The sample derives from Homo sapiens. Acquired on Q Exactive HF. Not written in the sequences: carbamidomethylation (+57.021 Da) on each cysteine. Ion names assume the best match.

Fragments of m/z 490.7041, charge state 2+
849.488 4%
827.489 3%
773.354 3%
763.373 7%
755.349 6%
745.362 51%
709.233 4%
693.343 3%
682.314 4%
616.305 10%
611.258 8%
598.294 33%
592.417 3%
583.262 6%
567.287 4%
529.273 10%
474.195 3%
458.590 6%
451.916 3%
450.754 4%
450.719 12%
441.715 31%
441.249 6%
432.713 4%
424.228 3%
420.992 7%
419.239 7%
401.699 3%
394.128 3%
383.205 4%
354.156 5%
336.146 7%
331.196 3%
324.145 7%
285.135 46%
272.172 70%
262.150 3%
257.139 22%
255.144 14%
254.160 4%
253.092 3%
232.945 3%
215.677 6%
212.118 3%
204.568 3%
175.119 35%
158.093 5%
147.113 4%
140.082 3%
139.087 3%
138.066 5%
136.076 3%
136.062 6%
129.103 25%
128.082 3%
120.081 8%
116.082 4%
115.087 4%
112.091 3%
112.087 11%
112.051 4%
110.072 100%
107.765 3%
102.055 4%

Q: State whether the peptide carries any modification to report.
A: Reportable modification: yes; phosphorylation on S3.

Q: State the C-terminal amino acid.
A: Arginine (R)

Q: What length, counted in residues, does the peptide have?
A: Number of residues: 7.

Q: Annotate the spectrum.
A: 175.119 [y1]; 272.172 [y2]; 529.273 [y4]; 285.135 [b2]; 709.233 [b5]; 158.093 [y1-NH3]; 254.160 [y2-H2O]; 255.144 [y2-NH3]; 383.205 [y3-H2O]; 598.294 [y5-H3PO4]; 745.362 [y6-H3PO4]; 354.156 [b3-H3PO4]; 611.258 [b5-H3PO4]; 257.139 [a2]; 441.715 [precursor-H3PO4++]; 102.055 [E immonium]; 110.072 [H immonium]; 112.087 [R-NH3 immonium]; 120.081 [F immonium]

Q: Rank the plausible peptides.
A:
1. HFS(ph)QEPR: very strong

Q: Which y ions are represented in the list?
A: y1, y2 and y4.

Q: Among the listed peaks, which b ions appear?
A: b2 and b5.